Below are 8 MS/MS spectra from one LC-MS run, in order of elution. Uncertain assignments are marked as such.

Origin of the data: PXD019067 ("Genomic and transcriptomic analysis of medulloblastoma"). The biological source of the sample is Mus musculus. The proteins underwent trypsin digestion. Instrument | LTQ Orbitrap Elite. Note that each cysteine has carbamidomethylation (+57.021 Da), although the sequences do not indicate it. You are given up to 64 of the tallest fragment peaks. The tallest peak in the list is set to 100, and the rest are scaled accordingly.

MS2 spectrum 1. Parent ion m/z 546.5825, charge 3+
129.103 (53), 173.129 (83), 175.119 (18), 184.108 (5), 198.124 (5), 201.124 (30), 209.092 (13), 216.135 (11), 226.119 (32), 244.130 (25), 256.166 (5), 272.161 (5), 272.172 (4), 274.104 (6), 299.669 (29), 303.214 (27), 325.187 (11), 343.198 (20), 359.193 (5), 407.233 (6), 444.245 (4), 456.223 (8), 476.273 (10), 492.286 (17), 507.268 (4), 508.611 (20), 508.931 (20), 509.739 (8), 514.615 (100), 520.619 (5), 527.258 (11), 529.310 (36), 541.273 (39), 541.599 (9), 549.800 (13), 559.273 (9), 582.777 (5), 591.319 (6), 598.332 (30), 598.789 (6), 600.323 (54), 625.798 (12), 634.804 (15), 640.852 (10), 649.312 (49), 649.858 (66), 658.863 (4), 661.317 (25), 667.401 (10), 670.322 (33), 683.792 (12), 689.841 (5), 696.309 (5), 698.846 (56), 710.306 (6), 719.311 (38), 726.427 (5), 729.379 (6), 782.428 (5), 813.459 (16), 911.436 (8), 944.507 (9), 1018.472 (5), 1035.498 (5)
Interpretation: SLASQS[Phospho]SDDHLNKR
ID confidence: about even, 60%
Could also be: SLASQSS[Phospho]DDHLNKR (less likely, 35%)
The site of the modification is ambiguous.
Measured neutral mass: 1636.726 Da
Labelled peaks for the leading candidate: a2 173.129; y1 175.119; b2 201.124; b3 272.161; y2 303.214; b4 359.193; y9-H3PO4++ 527.258; y11-H3PO4++ 634.804; y5 667.401; y12-H3PO4++ 670.322; y11++ 683.792; y12-H2O++ 710.306; y12++ 719.311; y6 782.428

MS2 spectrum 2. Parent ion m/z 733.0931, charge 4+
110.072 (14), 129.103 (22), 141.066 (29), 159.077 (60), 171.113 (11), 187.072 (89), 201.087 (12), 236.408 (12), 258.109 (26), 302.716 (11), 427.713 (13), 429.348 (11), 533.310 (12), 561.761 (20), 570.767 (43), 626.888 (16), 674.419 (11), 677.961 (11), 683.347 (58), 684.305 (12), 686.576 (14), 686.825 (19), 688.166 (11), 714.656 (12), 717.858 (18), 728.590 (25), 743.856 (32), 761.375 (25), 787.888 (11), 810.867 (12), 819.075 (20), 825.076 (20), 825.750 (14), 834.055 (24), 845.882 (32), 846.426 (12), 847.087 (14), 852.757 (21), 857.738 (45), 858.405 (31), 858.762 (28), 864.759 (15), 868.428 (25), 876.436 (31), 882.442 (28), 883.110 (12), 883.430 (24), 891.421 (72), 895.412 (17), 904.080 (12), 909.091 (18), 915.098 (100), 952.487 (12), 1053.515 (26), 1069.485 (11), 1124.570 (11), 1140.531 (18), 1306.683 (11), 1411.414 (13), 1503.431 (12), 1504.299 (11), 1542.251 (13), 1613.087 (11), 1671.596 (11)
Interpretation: GEATAERPGEAAVASS[Phospho]PSKANGQENGHVK
ID confidence: more likely than not, 70%
Could also be: GEATAERPGEAAVASSPS[Phospho]KANGQENGHVK (less likely, 20%)
The site of the modification is ambiguous.
Organism: Mus musculus; Measured neutral mass: 2928.343 Da
Labelled peaks for the leading candidate: immonium H 110.072; y1-H2O 129.103; a2 159.077; internal AV 171.113; b2 187.072; internal EA 201.087; b3 258.109; b12-H2O++ 561.761; b12++ 570.767; y6 683.347; y27++++ 686.576; y27++++ M+1 686.825; y14-H3PO4++ 717.858; prec-H2O++++ 728.590; y15-H3PO4++ 761.375; y24+++ 834.055; y16++ 845.882; y17-H3PO4++ 846.426; y25+++ 857.738; y8 868.428; y26+++ 891.421; y17++ 895.412; y27+++ 915.098; y10 1053.515; b11 1069.485; b12 1140.531

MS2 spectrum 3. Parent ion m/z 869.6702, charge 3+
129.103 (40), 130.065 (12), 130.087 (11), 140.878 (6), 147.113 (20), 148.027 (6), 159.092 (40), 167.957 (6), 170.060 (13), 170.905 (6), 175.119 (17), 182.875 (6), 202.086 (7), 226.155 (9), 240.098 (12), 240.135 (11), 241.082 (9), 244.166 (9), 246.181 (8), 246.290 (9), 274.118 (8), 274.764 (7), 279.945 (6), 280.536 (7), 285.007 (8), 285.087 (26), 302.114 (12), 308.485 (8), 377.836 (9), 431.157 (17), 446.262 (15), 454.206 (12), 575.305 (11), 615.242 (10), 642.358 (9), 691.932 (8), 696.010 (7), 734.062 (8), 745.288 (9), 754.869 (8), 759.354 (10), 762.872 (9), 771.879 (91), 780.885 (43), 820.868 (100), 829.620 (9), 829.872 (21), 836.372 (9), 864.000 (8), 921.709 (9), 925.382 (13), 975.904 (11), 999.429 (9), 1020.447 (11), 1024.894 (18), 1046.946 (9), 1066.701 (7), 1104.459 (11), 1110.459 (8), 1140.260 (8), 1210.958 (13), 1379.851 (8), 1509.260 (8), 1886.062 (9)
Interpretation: WDEQTSNTKGDDDEES[Phospho]DEEAVK
ID confidence: more likely than not, 80%
Could also be: something else (less likely, 20%)
Measured neutral mass: 2605.989 Da
Labelled peaks: y1-H2O 129.103; y1-NH3 130.087; y1 147.113; immonium W 159.092; y2 246.181; a2 274.118; b2 302.114; b3 431.157; y4 446.262; y5 575.305; y7-H3PO4 759.354; prec-NH3+++ 864.000; y17-H3PO4++ 925.382; y18-H3PO4++ 975.904; y18++ 1024.894; y20-H3PO4++ 1104.459; y21++ 1210.958

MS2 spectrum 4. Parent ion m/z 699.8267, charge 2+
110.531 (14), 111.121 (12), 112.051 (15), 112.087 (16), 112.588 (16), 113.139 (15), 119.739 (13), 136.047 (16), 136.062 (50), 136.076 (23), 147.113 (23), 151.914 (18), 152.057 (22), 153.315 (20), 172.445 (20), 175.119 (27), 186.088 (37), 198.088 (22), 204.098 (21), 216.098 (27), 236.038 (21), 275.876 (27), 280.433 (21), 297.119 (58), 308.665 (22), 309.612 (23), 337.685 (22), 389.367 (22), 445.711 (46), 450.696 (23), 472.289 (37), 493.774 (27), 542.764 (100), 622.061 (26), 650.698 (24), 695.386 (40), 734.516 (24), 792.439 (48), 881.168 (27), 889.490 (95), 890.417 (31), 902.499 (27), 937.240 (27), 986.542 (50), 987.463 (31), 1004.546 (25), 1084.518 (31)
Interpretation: [Acetyl]-GSQPPPPGS[Phospho]PLSR
ID confidence: almost certain, 99%
Could also be: none found
Molecular formula: C57H92N17O22P; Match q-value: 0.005; Organism: Mus musculus; Measured neutral mass: 1397.639 Da
Labelled peaks: immonium R-NH3 112.087; y1 175.119; internal SQ-H2O 198.088; internal SQ 216.098; b3-H2O 297.119; y8++ 445.711; y4 472.289; y10-H3PO4++ 493.774; y10++ 542.764; y7-H3PO4 695.386; y8-H3PO4 792.439; y9-H3PO4 889.490; y8 890.417; y10-H3PO4 986.542; y9 987.463; y10 1084.518

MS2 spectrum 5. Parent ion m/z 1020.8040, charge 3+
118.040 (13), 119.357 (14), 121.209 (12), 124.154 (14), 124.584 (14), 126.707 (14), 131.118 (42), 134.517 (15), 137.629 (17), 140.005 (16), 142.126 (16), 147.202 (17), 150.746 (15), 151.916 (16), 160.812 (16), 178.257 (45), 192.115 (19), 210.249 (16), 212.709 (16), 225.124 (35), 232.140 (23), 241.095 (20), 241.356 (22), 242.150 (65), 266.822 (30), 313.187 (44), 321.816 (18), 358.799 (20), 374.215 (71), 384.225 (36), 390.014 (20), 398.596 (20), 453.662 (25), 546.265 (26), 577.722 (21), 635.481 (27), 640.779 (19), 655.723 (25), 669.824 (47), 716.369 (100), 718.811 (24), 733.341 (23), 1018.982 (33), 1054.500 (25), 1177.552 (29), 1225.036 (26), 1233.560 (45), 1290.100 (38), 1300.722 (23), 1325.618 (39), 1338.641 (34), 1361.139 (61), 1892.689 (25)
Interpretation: LQAALDNEAGGRPAMEPGNGS[Phospho]LDLGGDAAGR
ID confidence: highly likely, 90%
Could also be: none found
Molecular formula: C121H199N40O49PS; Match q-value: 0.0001; Organism: Mus musculus; Measured neutral mass: 3059.390 Da
Labelled peaks: b2-NH3 225.124; y2 232.140; b2 242.150; b3 313.187; y4 374.215; b4 384.225; y6 546.265; y15-H3PO4++ 669.824; y8 716.369; y15++ 718.811; y22-H3PO4++ 1018.982; y23-H3PO4++ 1054.500; y25++ 1225.036; y26-H3PO4++ 1233.560; y27-H3PO4++ 1290.100; y28-H3PO4++ 1325.618; y15-H3PO4 1338.641; y29-H3PO4++ 1361.139

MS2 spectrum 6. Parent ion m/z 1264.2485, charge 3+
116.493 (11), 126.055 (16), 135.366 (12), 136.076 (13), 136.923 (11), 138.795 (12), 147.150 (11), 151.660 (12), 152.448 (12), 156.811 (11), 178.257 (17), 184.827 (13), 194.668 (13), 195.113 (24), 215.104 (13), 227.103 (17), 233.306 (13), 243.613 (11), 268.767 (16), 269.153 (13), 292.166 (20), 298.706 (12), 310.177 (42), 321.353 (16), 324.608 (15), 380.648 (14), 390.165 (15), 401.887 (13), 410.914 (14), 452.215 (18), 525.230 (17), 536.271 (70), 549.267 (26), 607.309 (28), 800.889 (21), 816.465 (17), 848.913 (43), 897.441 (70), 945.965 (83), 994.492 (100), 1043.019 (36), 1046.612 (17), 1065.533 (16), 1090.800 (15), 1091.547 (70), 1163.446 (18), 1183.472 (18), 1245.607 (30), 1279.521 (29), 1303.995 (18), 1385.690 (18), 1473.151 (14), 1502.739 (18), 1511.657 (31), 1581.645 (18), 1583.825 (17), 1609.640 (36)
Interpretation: ASGDPGAGGAS[Phospho]PRAS[Phospho]PLPPPPPPPGAEPAGPGSTAAPEYK
ID confidence: about even, 60%
Could also be: AS[Phospho]GDPGAGGASPRAS[Phospho]PLPPPPPPPGAEPAGPGSTAAPEYK (less likely, 20%); AS[Phospho]GDPGAGGAS[Phospho]PRASPLPPPPPPPGAEPAGPGSTAAPEYK (less likely, 10%)
The site of the modification is ambiguous.
Organism: Mus musculus; Measured neutral mass: 3789.724 Da
Labelled peaks for the leading candidate: immonium Y 136.076; internal PP 195.113; internal EP 227.103; y2-H2O 292.166; y2 310.177; internal PEY 390.165; internal PPGAE 452.215; y4 536.271; internal PPPGAE 549.267; y5 607.309; y18++ 848.913; y19++ 897.441; y20++ 945.965; y21++ 994.492; y22++ 1043.019; y23++ 1091.547; y13 1245.607; b17-H3PO4 1511.657; a17 1581.645; b17 1609.640

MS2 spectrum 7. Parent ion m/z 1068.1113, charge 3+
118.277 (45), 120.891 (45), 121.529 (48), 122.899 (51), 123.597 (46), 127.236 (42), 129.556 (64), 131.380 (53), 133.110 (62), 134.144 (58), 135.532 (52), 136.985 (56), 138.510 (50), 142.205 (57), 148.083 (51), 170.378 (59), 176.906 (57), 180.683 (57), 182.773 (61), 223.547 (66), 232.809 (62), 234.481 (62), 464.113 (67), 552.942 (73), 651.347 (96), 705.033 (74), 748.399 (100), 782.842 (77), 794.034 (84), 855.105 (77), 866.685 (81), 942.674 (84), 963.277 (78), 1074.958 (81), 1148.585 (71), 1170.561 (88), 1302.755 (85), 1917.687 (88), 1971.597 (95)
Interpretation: LGEES[Phospho]KEPLSDEDEEDNDDVEPISEFR
ID confidence: about even, 45%
Could also be: LGEESKEPLS[Phospho]DEDEEDNDDVEPISEFR (less likely, 15%); something else (about even, 40%)
The site of the modification is ambiguous.
Measured neutral mass: 3201.312 Da
Labelled peaks for the leading candidate: y5 651.347; y6 748.399; y13++ 782.842

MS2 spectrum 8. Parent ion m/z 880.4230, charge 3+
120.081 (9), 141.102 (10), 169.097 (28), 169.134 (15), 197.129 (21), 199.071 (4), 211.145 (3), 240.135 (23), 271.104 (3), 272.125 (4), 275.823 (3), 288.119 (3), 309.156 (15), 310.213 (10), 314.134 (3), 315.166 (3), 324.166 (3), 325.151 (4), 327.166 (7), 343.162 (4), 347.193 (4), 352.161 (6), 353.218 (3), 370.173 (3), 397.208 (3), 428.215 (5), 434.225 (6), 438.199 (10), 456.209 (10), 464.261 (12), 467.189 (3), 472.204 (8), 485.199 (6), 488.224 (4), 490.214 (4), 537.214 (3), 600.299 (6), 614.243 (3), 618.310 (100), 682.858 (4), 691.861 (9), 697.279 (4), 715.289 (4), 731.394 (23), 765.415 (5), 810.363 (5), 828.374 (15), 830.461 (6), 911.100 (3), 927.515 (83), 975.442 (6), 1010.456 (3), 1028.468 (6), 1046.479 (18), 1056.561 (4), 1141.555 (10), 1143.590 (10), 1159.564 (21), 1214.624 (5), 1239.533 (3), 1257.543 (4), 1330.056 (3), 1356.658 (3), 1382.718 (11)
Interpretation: GSGS[Phospho]VDETLFALPAASEPVIPSSAEK
ID confidence: about even, 55%
Could also be: GS[Phospho]GSVDETLFALPAASEPVIPSSAEK (less likely, 25%); GSGSVDET[Phospho]LFALPAASEPVIPSSAEK (less likely, 15%)
The site of the modification is ambiguous.
Organism: Mus musculus; Measured neutral mass: 2638.247 Da
Labelled peaks for the leading candidate: immonium F 120.081; internal PA-CO 141.102; internal PA 169.097; internal PV-CO 169.134; internal PV 197.129; internal LP 211.145; internal PAA 240.135; b4-H3PO4 271.104; internal PSS 272.125; internal ASE 288.119; internal PVI 310.213; internal SEP 314.134; internal PAAS 327.166; internal PSSA 343.162; y3 347.193; internal ALPA 353.218; b5-H3PO4 370.173; y4 434.225; internal PAASE 456.209; y9++ 464.261; internal PSSAE 472.204; b6-H3PO4 485.199; y6-H2O 600.299; b7-H3PO4 614.243; y6 618.310; y14-H2O++ 682.858; y14++ 691.861; b8-H3PO4 715.289; y7 731.394; b9-H3PO4 828.374; y8 830.461; y9 927.515; b10-H3PO4 975.442; b11-H3PO4 1046.479; y10 1056.561; y11 1143.590; b12-H3PO4 1159.564; y12 1214.624; b12-H2O 1239.533; b12 1257.543; y14 1382.718